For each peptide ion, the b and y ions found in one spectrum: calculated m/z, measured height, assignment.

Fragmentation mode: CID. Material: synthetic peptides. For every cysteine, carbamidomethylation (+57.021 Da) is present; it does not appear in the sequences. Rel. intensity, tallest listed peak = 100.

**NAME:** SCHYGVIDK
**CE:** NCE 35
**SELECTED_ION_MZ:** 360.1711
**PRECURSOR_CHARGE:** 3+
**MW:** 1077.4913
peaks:
147.113[17] = y1,188.116[16] = y3²⁺,193.068[2] = b3²⁺,237.650[8] = y4²⁺,248.070[3] = b2,262.140[24] = y2,266.160[5] = y5²⁺,274.600[4] = b4²⁺,303.110[10] = b5²⁺,347.692[29] = y6²⁺,
352.645[20] = b6²⁺,375.224[100] = y3,385.129[21] = b3,409.187[7] = b7²⁺,416.222[40] = y7²⁺,466.700[28] = b8²⁺,474.292[24] = y4,496.237[93] = y8²⁺,531.314[23] = y5,548.192[4] = b4,
605.214[18] = b5,694.377[4] = y6,704.282[22] = b6,817.366[1] = b7,932.393[1] = b8

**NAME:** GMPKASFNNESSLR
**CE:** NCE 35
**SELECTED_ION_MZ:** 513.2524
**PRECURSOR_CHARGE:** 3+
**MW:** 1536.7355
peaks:
175.119[1] = y1,188.121[1] = y3²⁺,189.069[8] = b2,207.612[1] = b4²⁺,243.131[1] = b5²⁺,286.122[1] = b3,286.647[1] = b6²⁺,288.203[1] = y2,296.158[1] = y5²⁺,353.180[3] = y6²⁺,
360.181[1] = b7²⁺,375.235[5] = y3,410.201[2] = y7²⁺,414.217[1] = b4,417.202[2] = b8²⁺,462.267[25] = y4,474.224[5] = b9²⁺,483.736[2] = y8²⁺,485.254[2] = b5,527.252[1] = y9²⁺,
538.745[16] = b10²⁺,562.770[1] = y10²⁺,572.286[1] = b6,582.261[4] = b11²⁺,591.310[5] = y5,625.777[1] = b12²⁺,626.818[1] = y11²⁺,675.344[100] = y12²⁺,682.319[2] = b13²⁺,705.353[3] = y6,
719.354[4] = b7,740.864[1] = y13²⁺,819.396[1] = y7,833.397[2] = b8,947.440[1] = b9,966.464[1] = y8,1053.496[1] = y9,1076.483[1] = b10,1124.533[1] = y10,1163.515[1] = b11

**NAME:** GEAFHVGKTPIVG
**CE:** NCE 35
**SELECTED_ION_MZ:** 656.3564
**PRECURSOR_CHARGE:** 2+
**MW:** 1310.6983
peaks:
187.071[1] = b2,258.108[3] = b3,288.192[1] = y3,321.156[1] = b6²⁺,336.208[1] = y7²⁺,385.245[13] = y4,405.177[2] = b4,413.714[1] = b8²⁺,464.238[1] = b9²⁺,486.292[5] = y5,
512.764[5] = b10²⁺,527.806[5] = y10²⁺,542.236[17] = b5,563.324[10] = y11²⁺,569.306[59] = b11²⁺,614.387[4] = y6,618.840[100] = b12²⁺,627.846[1] = y12²⁺,641.304[35] = b6,671.409[31] = y7,
698.326[6] = b7,770.477[18] = y8,826.421[12] = b8,907.536[12] = y9,927.468[17] = b9,1024.521[1] = b10,1054.604[1] = y10,1125.641[1] = y11,1137.605[8] = b11,1254.684[1] = y12

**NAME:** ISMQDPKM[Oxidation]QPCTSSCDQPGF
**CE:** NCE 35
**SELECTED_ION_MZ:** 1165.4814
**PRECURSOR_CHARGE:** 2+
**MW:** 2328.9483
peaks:
448.219[7] = y4,460.222[3] = b4,563.246[1] = y5,575.249[29] = b5,666.791[1] = b11²⁺,672.302[1] = b6,717.315[2] = b12²⁺,723.277[4] = y6,800.397[6] = b7,804.347[2] = b14²⁺,
810.309[8] = y7,878.360[100] = y15²⁺,884.362[2] = b15²⁺,897.341[8] = y8,935.874[6] = y16²⁺,941.876[7] = b16²⁺,947.432[8] = b8,998.388[8] = y9,999.903[8] = y17²⁺,1005.905[71] = b17²⁺,
1054.431[5] = b18²⁺,1075.491[46] = b9,1082.942[16] = b19²⁺,1172.544[1] = b10,1255.472[57] = y11,1332.574[7] = b11,1383.530[4] = y12,1433.622[11] = b12,1520.654[11] = b13,1530.566[5] = y13,
1607.686[5] = b14,1658.661[3] = y14,1755.714[61] = y15,1767.717[2] = b15,1870.740[6] = y16,1882.744[14] = b16